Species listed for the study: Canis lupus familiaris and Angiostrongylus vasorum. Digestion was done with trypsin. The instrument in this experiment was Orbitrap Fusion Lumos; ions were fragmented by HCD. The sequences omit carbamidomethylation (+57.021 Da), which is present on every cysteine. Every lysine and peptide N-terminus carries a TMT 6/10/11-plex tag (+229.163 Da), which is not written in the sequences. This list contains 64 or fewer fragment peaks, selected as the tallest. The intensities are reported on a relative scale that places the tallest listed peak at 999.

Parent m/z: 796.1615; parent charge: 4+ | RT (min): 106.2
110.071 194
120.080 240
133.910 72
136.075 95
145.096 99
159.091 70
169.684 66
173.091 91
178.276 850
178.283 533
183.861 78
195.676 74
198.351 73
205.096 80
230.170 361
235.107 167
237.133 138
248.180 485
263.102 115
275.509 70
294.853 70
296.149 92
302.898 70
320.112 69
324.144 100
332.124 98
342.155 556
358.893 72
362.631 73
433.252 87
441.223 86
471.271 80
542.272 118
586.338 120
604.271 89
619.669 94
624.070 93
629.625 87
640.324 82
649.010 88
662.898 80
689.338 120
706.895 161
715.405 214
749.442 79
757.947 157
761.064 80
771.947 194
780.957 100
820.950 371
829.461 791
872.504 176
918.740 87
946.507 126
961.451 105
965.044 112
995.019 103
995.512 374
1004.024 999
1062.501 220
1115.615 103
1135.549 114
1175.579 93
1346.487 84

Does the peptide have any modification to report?
Modifications to report: none.

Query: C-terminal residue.
W = tryptophan.

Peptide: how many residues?
25 amino acid residues.

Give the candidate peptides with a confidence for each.
QKTGLDSPSGIDFSDITANSFTVHW
Confidence: confident, 99%
Alternative assignments: none found

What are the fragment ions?
1004.02 = b15^2; 829.46 = b12^2; 342.16 = y2; 995.51 = b15-17^2; 820.95 = b12-17^2; 230.17 = cleaved tag; 120.08 = immonium F; 1062.50 = y9; 715.41 = b10^2; 110.07 = immonium H; 771.95 = b11^2; 235.11 = int(FS); 706.90 = b10-17^2; 237.13 = int(VH); 946.51 = b14^2; 689.34 = y5; 586.34 = b7-17^2; 542.27 = y4; 263.10 = int(DF); 961.45 = y8; 995.02 = b15-18^2; 324.14 = y2-18; 145.10 = int(TA-28); 1175.58 = y10; 173.09 = int(TA); 441.22 = y3; 205.10 = y1; 159.09 = immonium W